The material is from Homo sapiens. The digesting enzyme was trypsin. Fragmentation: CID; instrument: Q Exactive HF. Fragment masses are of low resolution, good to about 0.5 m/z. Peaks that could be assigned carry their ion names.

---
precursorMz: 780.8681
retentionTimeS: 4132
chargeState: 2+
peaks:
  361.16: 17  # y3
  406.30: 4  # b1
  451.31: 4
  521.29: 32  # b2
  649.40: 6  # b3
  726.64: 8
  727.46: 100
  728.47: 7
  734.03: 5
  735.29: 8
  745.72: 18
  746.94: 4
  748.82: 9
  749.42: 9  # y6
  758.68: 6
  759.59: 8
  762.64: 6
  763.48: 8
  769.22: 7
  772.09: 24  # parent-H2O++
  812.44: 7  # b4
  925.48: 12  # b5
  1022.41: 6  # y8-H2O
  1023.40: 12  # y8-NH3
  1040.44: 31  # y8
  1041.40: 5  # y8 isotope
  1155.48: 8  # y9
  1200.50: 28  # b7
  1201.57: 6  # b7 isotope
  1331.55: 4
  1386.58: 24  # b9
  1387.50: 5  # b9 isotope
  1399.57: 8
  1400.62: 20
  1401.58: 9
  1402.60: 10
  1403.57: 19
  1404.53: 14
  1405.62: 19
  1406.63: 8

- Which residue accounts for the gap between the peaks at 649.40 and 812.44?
  The match is tyrosine (Y): gap 163.04, residue mass 163.06.

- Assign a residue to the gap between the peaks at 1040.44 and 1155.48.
  The difference is 115.04, which corresponds to aspartate (D), residue mass 115.03.

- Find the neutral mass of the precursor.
  1559.722 Da, from (m/z − 1.00728) × 2.

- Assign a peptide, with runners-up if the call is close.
  (tmtpro)-TDQYLC(cam)DADR
Confidence: 0.99

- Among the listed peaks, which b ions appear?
  b1, b2, b3, b4, b5, b7 and b9.